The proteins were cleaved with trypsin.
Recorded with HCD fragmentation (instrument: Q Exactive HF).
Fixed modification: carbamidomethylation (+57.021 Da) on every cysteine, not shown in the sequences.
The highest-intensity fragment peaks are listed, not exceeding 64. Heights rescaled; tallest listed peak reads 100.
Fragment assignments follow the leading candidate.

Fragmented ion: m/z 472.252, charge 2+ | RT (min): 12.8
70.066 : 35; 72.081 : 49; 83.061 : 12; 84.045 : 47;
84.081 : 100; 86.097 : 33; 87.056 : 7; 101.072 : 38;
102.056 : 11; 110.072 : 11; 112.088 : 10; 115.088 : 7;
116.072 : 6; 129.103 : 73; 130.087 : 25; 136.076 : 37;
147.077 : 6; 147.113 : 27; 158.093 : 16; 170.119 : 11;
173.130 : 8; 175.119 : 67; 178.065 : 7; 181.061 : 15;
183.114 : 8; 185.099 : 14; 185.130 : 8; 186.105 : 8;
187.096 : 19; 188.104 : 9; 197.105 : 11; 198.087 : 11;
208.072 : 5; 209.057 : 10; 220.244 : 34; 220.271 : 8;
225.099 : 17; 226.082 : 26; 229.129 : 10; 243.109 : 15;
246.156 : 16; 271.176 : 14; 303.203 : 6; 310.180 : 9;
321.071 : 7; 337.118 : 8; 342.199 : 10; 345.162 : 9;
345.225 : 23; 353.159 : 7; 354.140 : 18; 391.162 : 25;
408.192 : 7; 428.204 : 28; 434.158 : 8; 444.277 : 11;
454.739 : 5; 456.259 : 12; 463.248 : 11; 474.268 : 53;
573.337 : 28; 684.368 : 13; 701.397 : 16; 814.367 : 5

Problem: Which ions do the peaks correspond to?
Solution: 175.119 y1+ +R, 246.156 y2+ +A, 345.225 y3+ +V, 474.268 y4+ +E, 573.337 y5+ +V, 701.397 y6+ +Q, 243.109 b2+ +QN, 158.093 y1-NH3+, 229.129 y2-NH3+, 456.259 y4-H2O+, 684.368 y6-NH3+, 342.199 y6-H2O++, 225.099 b2-H2O+, 226.082 b2-NH3+, 353.159 b3-H2O+, 354.140 b3-NH3+, 101.072 a1+, 463.248 precursor-H2O++, 72.081 Imm-V, 84.045 Imm-E-H2O, 87.056 Imm-N, 102.056 Imm-E, 112.088 Imm-R-NH3

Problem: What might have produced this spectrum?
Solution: QNQVEVAR
Confidence: 0.99
Other candidates: none close

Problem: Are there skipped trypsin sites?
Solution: None present.

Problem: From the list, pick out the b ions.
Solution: b2.